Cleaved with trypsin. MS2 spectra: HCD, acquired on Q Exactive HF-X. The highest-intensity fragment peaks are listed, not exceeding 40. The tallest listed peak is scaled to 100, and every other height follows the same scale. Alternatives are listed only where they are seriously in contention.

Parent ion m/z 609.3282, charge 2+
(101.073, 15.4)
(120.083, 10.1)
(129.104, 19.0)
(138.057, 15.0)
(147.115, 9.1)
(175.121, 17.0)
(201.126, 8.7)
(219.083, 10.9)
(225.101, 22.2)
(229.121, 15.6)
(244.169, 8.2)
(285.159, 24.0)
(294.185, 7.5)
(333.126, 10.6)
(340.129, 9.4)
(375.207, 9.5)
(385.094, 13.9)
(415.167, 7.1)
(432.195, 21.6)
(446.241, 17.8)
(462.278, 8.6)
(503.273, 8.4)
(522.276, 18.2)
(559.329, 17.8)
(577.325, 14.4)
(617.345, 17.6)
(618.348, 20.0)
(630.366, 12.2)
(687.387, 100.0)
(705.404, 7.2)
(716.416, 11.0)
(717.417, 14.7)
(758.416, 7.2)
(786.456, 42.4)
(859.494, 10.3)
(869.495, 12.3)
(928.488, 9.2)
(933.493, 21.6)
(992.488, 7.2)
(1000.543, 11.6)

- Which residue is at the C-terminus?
  R = arginine.

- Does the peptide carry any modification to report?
  Yep: oxidation on M4.

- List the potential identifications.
  VGQM(ox)VGALAAER
Probability correct: 0.99
Alternatives: none

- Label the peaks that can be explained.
  101.07: Imm-Q | 129.10: a(2) | 175.12: y(1) | 285.16: b(3) | 333.13: GQM(ox) internal | 375.21: y(3) | 415.17: b(4)-NH3 | 432.20: b(4) | 446.24: y(4) | 522.28: y(10)-H2O²⁺ | 559.33: y(5) | 577.33: precursor-CH4SO²⁺ | 630.37: y(6) | 687.39: y(7) | 786.46: y(8) | 869.50: y(9)-CH4SO | 933.49: y(9)

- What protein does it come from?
  UPF0210 protein KII88_06335 (KII88_06335, A0AB35FZI2, Leuconostoc gelidum), residues 248 to 259; it is shared, with other genes numbering 1.

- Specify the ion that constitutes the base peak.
  The peak at m/z 687.387 is the ion y(7), which here means the last 7 residues (GALAAER), charge 1+.